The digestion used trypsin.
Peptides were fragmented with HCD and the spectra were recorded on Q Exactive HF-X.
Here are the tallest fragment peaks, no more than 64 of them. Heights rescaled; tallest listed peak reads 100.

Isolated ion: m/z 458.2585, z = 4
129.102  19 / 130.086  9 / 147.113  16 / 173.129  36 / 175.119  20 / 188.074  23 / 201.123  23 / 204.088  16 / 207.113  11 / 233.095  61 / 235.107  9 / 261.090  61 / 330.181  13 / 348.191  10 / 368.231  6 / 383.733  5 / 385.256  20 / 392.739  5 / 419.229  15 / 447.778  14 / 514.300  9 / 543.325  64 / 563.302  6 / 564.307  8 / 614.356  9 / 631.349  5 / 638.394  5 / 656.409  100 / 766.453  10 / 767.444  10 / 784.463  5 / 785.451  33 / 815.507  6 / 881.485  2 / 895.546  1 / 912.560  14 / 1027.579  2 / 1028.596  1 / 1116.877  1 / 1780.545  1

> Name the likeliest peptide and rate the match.
FSIAPSSLDPSSRKPLK (secure)

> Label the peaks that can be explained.
129.102 is y1-H2O, 130.086 is y1-NH3, 147.113 is y1, 207.113 is a2, 235.107 is b2, 330.181 is b3-H2O, 348.191 is b3, 419.229 is b4, 447.778 is y8-H2O++, 514.300 is y9++, 614.356 is y11++, 815.507 is y7, 912.560 is y8, 1027.579 is y9
Likely interfering peptide: MELGTPLR [z=2] - 175.119 is y1, 261.090 is b2, 385.256 is y3, 543.325 is y5, 656.409 is y6, 785.451 is y7